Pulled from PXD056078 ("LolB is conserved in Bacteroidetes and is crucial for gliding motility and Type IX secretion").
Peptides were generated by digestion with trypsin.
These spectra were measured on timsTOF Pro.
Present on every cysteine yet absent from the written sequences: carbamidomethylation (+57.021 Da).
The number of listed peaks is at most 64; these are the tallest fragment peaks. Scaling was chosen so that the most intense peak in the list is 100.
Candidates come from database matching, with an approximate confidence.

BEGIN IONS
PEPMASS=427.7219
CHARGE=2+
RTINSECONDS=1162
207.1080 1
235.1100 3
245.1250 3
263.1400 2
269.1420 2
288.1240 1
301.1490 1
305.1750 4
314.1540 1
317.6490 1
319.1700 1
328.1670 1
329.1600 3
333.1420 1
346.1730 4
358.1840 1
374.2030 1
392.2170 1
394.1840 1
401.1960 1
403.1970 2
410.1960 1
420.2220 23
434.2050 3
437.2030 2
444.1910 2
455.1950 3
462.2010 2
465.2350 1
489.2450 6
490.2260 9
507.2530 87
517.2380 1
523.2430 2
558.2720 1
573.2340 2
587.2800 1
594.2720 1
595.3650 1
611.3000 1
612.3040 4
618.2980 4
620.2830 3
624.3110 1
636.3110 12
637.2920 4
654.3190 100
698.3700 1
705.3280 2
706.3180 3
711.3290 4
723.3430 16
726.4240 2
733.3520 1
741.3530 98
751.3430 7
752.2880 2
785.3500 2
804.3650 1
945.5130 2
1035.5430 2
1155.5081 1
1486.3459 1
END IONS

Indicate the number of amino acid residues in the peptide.
The peptide is 8 residues long.

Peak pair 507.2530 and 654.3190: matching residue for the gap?
The residue mass of phenylalanine (F) is 147.0684, which matches the gap of 147.0660.

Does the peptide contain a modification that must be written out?
No modifications to list.

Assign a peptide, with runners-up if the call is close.
LSFSGTSR
Certainty: 0.99
Not ruled out: none

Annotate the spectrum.
ion	m/z
y4	420.2220
y5 +S	507.2530
y6 +F	654.3190
y7 +S	741.3530
y2-NH3	245.1250
y3-NH3	346.1730
y4-NH3	403.1970
y5-H2O	489.2450
y5-NH3	490.2260
y6-H2O	636.3110
y6-NH3	637.2920
y7-H2O	723.3430
int(SF)	235.1100
int(SGTS)	333.1420

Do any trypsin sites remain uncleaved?
Zero missed sites.